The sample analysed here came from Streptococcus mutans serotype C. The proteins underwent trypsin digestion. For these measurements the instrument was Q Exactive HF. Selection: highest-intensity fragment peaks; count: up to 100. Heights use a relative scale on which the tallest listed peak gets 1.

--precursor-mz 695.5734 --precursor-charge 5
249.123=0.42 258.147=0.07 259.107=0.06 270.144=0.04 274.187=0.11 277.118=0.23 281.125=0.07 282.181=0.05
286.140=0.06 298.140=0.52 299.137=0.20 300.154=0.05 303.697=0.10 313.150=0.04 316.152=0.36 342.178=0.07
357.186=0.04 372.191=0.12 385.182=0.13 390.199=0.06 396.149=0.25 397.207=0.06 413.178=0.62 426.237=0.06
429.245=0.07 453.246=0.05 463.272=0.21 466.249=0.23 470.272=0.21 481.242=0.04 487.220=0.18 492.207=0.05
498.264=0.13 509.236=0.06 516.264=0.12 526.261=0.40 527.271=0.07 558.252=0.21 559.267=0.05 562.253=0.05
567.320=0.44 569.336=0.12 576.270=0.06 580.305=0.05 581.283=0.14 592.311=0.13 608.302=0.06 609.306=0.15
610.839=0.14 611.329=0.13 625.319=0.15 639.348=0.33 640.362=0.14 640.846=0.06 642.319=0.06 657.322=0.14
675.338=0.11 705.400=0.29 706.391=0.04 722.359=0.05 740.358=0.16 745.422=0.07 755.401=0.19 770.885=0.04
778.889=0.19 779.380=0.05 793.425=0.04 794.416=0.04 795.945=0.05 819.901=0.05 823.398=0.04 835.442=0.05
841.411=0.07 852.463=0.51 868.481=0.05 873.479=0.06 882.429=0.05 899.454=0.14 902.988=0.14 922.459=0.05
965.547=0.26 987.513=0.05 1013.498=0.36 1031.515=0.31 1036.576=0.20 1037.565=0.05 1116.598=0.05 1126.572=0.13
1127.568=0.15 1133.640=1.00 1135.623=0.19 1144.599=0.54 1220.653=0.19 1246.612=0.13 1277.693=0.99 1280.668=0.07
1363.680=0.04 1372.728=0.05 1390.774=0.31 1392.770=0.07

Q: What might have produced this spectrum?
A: EFIDAVKNNIPSNNLVDTVIGSPALFLEGMKK
Confidence in the match: 99%

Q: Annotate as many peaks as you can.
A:
m/z 463.272: y(4)
m/z 592.311: y(5)
m/z 705.400: y(6)
m/z 852.463: y(7)
m/z 965.547: y(8)
m/z 1036.576: y(9)
m/z 1133.640: y(10)
m/z 567.320: y(10)(2+)
m/z 1220.653: y(11)
m/z 610.839: y(11)(2+)
m/z 1277.693: y(12)
m/z 639.348: y(12)(2+)
m/z 1390.774: y(13)
m/z 745.422: y(14)(2+)
m/z 795.945: y(15)(2+)
m/z 902.988: y(17)(2+)
m/z 277.118: b(2)
m/z 390.199: b(3)
m/z 576.270: b(5)
m/z 675.338: b(6)
m/z 1031.515: b(9)
m/z 516.264: b(9)(2+)
m/z 1144.599: b(10)
m/z 778.889: b(14)(2+)
m/z 835.442: b(15)(2+)
m/z 1127.568: b(21)(2+)
m/z 1116.598: y(10)-NH3
m/z 259.107: b(2)-H2O
m/z 372.191: b(3)-H2O
m/z 487.220: b(4)-H2O
m/z 558.252: b(5)-H2O
m/z 657.322: b(6)-H2O
m/z 899.454: b(8)-H2O
m/z 1013.498: b(9)-H2O
m/z 1126.572: b(10)-H2O
m/z 249.123: a(2)
m/z 258.147: internal IGS
m/z 281.125: internal PSN-H2O
m/z 282.181: internal PAL
m/z 286.140: internal DAV
m/z 298.140: internal VDT-H2O
m/z 299.137: internal PSN
m/z 300.154: internal IDA
m/z 313.150: internal GSPA
m/z 316.152: internal VDT
m/z 342.178: internal NNI
m/z 357.186: internal KNN
m/z 413.178: internal PSNN
m/z 470.272: internal KNNI
m/z 526.261: internal PSNNL

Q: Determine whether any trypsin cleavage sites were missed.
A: Missed cleavages: 2; C-terminal to K7 and K31.

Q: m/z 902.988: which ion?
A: The peak at m/z 902.988 is y(17)(2+): the last 17 residues (VDTVIGSPALFLEGMKK), charge 2+.

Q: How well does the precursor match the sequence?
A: Using the theoretical m/z of 695.5728, one obtains an error of +0.9 ppm.

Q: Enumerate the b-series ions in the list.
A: b2, b3, b5, b6, b9, b10, b14, b15 and b21.